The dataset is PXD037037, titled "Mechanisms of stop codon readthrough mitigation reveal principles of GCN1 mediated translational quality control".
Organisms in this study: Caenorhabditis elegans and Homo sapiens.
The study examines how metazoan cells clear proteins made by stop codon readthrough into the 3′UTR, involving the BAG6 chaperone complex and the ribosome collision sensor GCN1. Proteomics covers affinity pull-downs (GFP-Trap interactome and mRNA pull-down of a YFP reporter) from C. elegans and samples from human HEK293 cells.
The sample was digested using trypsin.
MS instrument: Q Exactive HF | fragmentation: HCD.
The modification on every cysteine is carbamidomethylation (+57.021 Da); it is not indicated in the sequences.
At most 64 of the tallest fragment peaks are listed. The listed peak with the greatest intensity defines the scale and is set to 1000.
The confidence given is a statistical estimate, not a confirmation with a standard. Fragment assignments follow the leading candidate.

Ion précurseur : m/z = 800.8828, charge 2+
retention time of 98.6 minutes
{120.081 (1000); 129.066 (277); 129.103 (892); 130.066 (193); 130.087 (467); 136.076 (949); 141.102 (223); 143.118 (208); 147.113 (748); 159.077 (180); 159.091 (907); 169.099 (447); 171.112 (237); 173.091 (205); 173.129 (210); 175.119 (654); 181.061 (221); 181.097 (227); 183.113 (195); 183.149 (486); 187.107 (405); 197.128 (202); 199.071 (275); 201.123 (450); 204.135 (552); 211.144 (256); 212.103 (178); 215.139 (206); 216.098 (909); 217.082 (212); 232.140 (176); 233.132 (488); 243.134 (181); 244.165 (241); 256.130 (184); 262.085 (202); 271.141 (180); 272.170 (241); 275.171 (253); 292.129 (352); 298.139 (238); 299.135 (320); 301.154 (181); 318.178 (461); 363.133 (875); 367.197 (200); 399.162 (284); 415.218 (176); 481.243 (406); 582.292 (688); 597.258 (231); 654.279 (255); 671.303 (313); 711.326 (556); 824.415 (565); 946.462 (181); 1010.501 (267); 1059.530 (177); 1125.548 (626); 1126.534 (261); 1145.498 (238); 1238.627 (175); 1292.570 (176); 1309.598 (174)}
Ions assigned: y(1) +K 147.11; y(2) +G 204.14; y(3) +N 318.18; y(4) +Y 481.24; y(5) +T 582.29; y(6) +E 711.33; y(7) +I 824.42; y(10) +DSV 1125.55; y(11) +I 1238.63; b(2) +TN 216.10; b(3) +M(ox) 363.13; y(1)-H2O 129.10; y(1)-NH3 130.09; y(2)-NH3 187.11; y(3)-NH3 301.15; b(2)-NH3 199.07; b(3)-CH4SO 299.14; int IDSV 415.22; immonium Y 136.08
Potential peptides: {"TNM(ox)IDSVIETYNGK": 0.99}
Elemental formula: C67H109N17O26S
Protein: Eukaryotic translation initiation factor 3 subunit E (eif-3.E, O61820)
Measured neutral mass: 1599.751 Da